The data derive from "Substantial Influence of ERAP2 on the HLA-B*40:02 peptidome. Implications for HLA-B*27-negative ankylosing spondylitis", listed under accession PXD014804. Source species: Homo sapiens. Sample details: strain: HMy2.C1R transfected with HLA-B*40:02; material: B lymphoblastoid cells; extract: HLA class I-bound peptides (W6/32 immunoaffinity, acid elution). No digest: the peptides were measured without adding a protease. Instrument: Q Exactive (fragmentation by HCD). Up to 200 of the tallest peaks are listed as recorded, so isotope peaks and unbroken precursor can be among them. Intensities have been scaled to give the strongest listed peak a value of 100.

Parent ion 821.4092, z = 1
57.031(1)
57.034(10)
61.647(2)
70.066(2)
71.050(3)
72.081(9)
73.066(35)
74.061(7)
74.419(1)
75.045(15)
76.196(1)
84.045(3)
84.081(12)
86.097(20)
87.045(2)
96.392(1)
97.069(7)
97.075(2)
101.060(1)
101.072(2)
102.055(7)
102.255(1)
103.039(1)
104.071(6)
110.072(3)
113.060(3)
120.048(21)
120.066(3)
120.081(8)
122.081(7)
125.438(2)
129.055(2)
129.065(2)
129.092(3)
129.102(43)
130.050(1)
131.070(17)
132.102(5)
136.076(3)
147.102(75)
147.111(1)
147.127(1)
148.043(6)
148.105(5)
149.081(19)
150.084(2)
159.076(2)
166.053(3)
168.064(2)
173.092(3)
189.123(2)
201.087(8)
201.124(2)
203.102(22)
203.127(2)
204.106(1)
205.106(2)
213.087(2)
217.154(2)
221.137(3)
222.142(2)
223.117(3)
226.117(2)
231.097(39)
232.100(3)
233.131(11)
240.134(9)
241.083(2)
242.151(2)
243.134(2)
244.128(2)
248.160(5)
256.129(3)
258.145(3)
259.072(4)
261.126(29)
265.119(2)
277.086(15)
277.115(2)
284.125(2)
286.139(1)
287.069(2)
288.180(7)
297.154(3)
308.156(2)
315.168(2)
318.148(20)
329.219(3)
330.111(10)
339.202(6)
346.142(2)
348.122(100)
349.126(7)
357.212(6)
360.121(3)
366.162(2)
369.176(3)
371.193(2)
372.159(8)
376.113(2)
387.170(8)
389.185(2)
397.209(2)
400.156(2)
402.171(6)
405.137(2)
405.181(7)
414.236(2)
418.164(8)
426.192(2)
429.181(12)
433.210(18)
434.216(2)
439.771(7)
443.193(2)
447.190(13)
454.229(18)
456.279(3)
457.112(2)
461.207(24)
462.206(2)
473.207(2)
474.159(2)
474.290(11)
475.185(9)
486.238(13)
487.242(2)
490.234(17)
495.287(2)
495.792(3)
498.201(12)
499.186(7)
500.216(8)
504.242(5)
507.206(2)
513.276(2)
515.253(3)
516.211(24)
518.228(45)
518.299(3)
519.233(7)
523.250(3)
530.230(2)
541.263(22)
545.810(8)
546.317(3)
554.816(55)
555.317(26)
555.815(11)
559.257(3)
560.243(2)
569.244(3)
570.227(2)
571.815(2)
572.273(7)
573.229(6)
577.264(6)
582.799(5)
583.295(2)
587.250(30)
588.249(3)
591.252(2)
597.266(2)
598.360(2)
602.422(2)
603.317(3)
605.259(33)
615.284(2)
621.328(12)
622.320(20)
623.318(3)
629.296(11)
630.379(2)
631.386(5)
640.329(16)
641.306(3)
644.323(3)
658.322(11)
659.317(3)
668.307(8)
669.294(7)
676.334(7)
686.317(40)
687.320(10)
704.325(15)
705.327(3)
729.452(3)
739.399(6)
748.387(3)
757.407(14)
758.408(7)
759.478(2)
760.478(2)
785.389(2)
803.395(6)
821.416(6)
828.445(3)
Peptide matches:
* AEM(ox)LGSVV: very high
Mods: oxidation on M3 | Calculated monoisotopic mass: 820.4001 Da | Error: +2.3 ppm | Explained intensity: 38% | Bond coverage: 6 of 7 | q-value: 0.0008
Assignments: 72.08 is Imm-V; 84.05 is Imm-E-H2O; 86.10 is Imm-L/I; 102.06 is Imm-E; 173.09 is a2; 201.09 is b2; 217.15 is y2; 226.12 is GSV-H2O internal; 240.13 is LGS-H2O internal; 244.13 is GSV internal; 258.15 is LGS internal; 284.13 is b3-CH4SO; 318.15 is M(ox)LG internal; 348.12 is b3; 349.13 is b3 M+1; 357.21 is LGSV internal; 397.21 is b4-CH4SO; 405.18 is M(ox)LGS internal; 433.21 is a4; 434.22 is a4 M+1; 443.19 is b4-H2O; 447.19 is EM(ox)LG internal; 454.23 is b5-CH4SO; 456.28 is y5-H2O; 461.21 is b4; 462.21 is b4 M+1; 474.29 is y5; 490.23 is a5; 500.22 is b5-H2O; 518.23 is b5; 519.23 is b5 M+1; 541.26 is b6-CH4SO; 577.26 is a6; 587.25 is b6-H2O; 588.25 is b6-H2O M+1; 603.32 is y6-H2O; 605.26 is b6; 621.33 is y6; 640.33 is b7-CH4SO; 676.33 is a7; 686.32 is b7-H2O; 687.32 is b7-H2O M+1; 704.33 is b7; 705.33 is b7 M+1; 757.41 is precursor-CH4SO; 758.41 is precursor-CH4SO M+1; 803.40 is precursor-H2O